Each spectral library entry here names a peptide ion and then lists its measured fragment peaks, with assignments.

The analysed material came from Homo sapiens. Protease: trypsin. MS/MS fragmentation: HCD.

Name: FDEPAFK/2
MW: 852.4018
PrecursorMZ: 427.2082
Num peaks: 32
120.0807 100 Imm-F
129.1021 18 y1-H2O+
130.0869 6 y1-NH3+
136.0757 6
147.1133 11 y1+
169.0974 8 PA internal
169.1345 3
175.1195 3
176.0724 3
185.0549 3
187.1441 7
189.0871 6
217.0975 6
235.1076 7 a2+
263.1036 3 b2+
276.8852 3
294.1817 11 y2+
312.1544 3
349.8005 3
375.2380 7
444.3002 3
458.2712 6
462.2692 13 y4+
523.2730 5
571.3540 4
572.3674 7
573.3079 5 y5-H2O+
591.3131 5 y5+
636.3606 3
706.3423 9 y6+
707.3360 4
725.0275 3
Reliability: 99%

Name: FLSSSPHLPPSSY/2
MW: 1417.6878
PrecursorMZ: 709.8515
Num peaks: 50
110.0713 16 Imm-H
120.0807 100 Imm-F
128.1060 3
129.1022 8
136.0755 33 Imm-Y
141.1028 4
147.1125 4
159.0924 7
165.0548 4
173.1284 3 LS-CO internal
175.1189 14
182.0811 13 y1+
183.1136 5 LS-H2O internal
185.0911 3 SP internal
201.1238 5 LS internal
227.1752 4
233.1649 72 a2+
233.1935 5
235.1195 10 PH internal
235.1453 5
261.1591 18 b2+
269.1143 12 y2+
282.1473 3
348.1963 3 b3+
387.1789 3
397.7300 3
453.2004 9 y4+
496.2155 14
532.2391 5 y5-H2O+
550.2496 79 y5+
557.2057 3
581.3057 12
582.3007 3
591.2891 7
609.2966 25
663.3238 4 y6+
692.3428 4
701.3687 8
728.8849 4
738.3617 4 b7-H2O+
806.4127 15
841.4652 7
869.4569 4 b8+
897.4401 5 y8+
943.4630 3
1158.5381 13 y11+
1159.5605 5
1219.6501 4
1431.6877 3
1450.9313 4
Reliability: 99%